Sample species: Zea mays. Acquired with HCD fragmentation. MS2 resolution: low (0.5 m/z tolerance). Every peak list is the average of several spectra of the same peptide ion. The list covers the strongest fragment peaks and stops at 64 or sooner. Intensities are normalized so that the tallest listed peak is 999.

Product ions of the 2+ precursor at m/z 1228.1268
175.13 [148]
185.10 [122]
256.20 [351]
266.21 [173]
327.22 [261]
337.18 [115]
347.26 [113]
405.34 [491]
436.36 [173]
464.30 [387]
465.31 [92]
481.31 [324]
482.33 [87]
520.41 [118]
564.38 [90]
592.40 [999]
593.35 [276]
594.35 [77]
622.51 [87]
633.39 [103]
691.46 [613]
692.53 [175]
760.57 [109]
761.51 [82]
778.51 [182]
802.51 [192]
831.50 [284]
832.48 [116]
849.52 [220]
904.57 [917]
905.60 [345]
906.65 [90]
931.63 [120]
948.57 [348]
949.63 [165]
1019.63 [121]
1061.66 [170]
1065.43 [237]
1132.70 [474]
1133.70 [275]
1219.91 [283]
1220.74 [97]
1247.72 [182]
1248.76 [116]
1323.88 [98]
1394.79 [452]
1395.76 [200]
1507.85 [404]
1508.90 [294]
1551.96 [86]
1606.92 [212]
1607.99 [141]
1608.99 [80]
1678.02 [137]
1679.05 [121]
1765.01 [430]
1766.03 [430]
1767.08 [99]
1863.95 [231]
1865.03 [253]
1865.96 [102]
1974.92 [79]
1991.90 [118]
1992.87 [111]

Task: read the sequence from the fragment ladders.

Charge 2+ and m/z 1228.1268 put the neutral mass of the precursor at 2454.239 Da.

Start at 19.018 (water plus a proton) and follow the y series from the C-terminus:
y1 175.13: +156.11 = R
y3 405.34: +230.21 = possibly D + D, or E + T, or M + V (order not shown)
y4 520.41: +115.07 = D
y5 633.39: +112.98 = L/I
y(n) 904.57: +271.18 = possibly D + R (order not shown)
y(n) 1019.63: +115.06 = D
y(n) 1132.70: +113.07 = L/I
y(n) 1247.72: +115.02 = D
y(n) 1394.79: +147.07 = F
y(n) 1507.85: +113.06 = L/I
y(n) 1606.92: +99.07 = V
y(n) 1678.02: +71.10 = A
y(n) 1765.01: +86.99 = S
y(n) 1863.95: +98.94 = V
Last y ion to MH+: 591.30 = a gap, not read here

From the N-terminus, the b series, with one proton (1.007) as its origin:
b2 185.10: +184.09 = possibly A + L/I, or P + S (order not shown)
b3 256.20: +71.10 = A
b4 327.22: +71.02 = A
b5 464.30: +137.08 = H
b6 592.40: +128.10 = K/Q
b7 691.46: +99.06 = V
b8 778.51: +87.05 = S
b9 849.52: +71.01 = A
b10 948.57: +99.05 = V
b11 1061.66: +113.09 = L/I
b13 1323.88: +262.22 = possibly D + F, or D + M(+15.99), or M + M, or V + Y (order not shown)
b15 1551.96: +228.08 = possibly D + L/I, or E + V, or M + P, or N + N (order not shown)

From these steps alone: (184.09 Da)AAH(K/Q)VSAVLFDLD(271.18 Da)LD(230.21 Da)R. Leu and Ile weigh the same, so both are written L.

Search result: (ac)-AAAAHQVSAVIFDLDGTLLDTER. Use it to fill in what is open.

(ac)-AA accounts for the 184.09 gap (calc. 184.085).
GTL accounts for the 271.18 gap (calc. 271.153).
TE accounts for the 230.21 gap (calc. 230.090).
The whole peptide comes to 2454.239 Da, against 2454.239 measured.

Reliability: firm, 99%
Annotated peaks: [(175.13, "y1+"), (185.10, "b2+"), (256.20, "b3+"), (327.22, "b4+"), (405.34, "y3+"), (436.36, "a5+"), (464.30, "b5+"), (465.31, "b5+ iso1"), (520.41, "y4+"), (564.38, "a6+"), (592.40, "b6+"), (593.35, "b6+ iso1"), (633.39, "y5+"), (691.46, "b7+"), (692.53, "b7+ iso1"), (760.57, "b8-H2O+"), (778.51, "b8+"), (831.50, "b9-H2O+"), (849.52, "b9+"), (904.57, "y8+"), (905.60, "y8+ iso1"), (931.63, "b10-NH3+"), (948.57, "b10+"), (949.63, "b10+ iso1"), (1019.63, "y9+"), (1061.66, "b11+"), (1065.43, "y19++"), (1132.70, "y10+"), (1133.70, "y10+ iso1"), (1247.72, "y11+"), (1248.76, "y11+ iso1"), (1323.88, "b13+"), (1394.79, "y12+"), (1395.76, "y12+ iso1"), (1507.85, "y13+"), (1508.90, "y13+ iso1"), (1551.96, "b15+"), (1606.92, "y14+"), (1607.99, "y14+ iso1"), (1678.02, "y15+"), (1679.05, "y15+ iso1"), (1765.01, "y16+"), (1766.03, "y16+ iso1"), (1863.95, "y17+"), (1865.03, "y17+ iso1"), (1974.92, "y18-NH3+")]